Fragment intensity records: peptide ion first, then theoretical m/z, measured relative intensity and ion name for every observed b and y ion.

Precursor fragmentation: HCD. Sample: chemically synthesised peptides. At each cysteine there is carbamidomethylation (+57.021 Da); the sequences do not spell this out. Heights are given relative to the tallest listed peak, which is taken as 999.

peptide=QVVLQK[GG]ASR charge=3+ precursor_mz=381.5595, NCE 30
175.119	150	y1+
228.134	80	b2+
262.151	420	y2+
288.167	100	y4++
327.203	80	b3+
333.188	999	y3+
352.196	50	y5++
408.738	130	y6++
440.287	30	b4+
458.272	20	y7++
575.326	380	y4+
703.385	210	y5+
816.469	80	y6+

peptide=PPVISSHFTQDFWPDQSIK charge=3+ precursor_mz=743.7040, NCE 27
147.113	170	y1+
260.197	50	y2+
294.181	50	b3+
344.187	40	y6++
347.229	40	y3+
359.698	170	b7++
433.232	200	b8++
475.287	160	y4+
483.756	250	b9++
547.785	150	b10++
605.299	859	b11++
678.833	420	b12++
687.367	999	y6+
718.388	190	b7+
771.872	190	b13++
873.446	390	y7+
877.912	80	b15++
968.465	200	y16++
1018.000	60	y17++
1020.515	290	y8+
1066.526	290	y18++
1135.542	280	y9+
1263.600	60	y10+
1356.658	60	b12+
1364.648	140	y11+
1542.738	50	b13+

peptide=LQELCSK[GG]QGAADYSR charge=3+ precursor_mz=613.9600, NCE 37
175.119	160	y1+
242.150	330	b2+
262.151	80	y2+
371.193	250	b3+
425.214	519	y3+
484.277	30	b4+
540.241	200	y4+
555.270	20	y9++
611.278	360	y5+
644.307	10	b5+
678.802	20	y11++
682.315	220	y6+
731.339	20	b6+
739.337	999	y7+
867.396	460	y8+
1109.533	90	y9+
1196.565	180	y10+
1356.596	70	y11+

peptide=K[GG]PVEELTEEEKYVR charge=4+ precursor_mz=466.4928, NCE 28
175.119	100	y1+
220.137	10	b3++
274.187	40	y2+
283.176	80	y4++
284.658	40	b4++
340.198	250	b2+
347.698	40	y5++
349.179	40	b5++
351.845	10	y8+++
389.540	30	y9+++
412.219	60	y6++
437.251	130	y3+
439.266	250	b3+
456.245	20	b7++
476.740	150	y7++
527.264	999	y8++
540.942	70	y13+++
565.346	70	y4+
568.309	260	b4+
583.806	460	y9++
585.288	20	b9++
648.328	350	y10++
694.388	90	y5+
697.352	360	b5+
712.849	240	y11++
713.857	50	b11++
762.383	140	y12++
810.436	30	b6+
810.909	30	y13++
823.431	140	y6+
952.473	70	y7+
1053.521	60	y8+

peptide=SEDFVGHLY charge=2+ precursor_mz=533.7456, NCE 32
182.081	200	y1+
217.082	999	b2+
295.165	100	y2+
332.109	809	b3+
368.195	20	y6++
432.224	300	y3+
479.177	60	b4+
489.246	629	y4+
578.246	10	b5+
588.314	430	y5+
735.382	260	y6+
772.326	40	b7+
850.409	669	y7+
885.410	20	b8+
979.452	20	y8+

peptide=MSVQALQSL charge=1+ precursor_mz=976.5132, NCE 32
132.102	100	y1+
219.080	280	b2+
219.134	30	y2+
318.148	190	b3+
347.193	190	y3+
446.207	450	b4+
460.277	50	y4+
517.244	999	b5+
630.328	340	b6+
659.372	50	y6+
758.387	90	b7+
845.419	60	b8+

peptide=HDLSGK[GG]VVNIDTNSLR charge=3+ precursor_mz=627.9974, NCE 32
127.050	20	b2++
175.119	180	y1+
253.093	470	b2+
288.203	50	y2+
366.177	170	b3+
375.235	60	y3+
376.688	110	b6++
426.222	90	b7++
453.209	110	b4+
475.756	40	b8++
489.278	110	y4+
510.231	110	b5+
532.778	20	b9++
590.326	719	y5+
697.357	30	b12++
705.353	999	y6+
752.369	300	b6+
754.379	80	b13++
818.437	470	y7+
851.437	230	b7+
854.437	30	b15++
932.480	739	y8+
950.505	60	b8+
1031.548	270	y9+
1130.616	50	y10+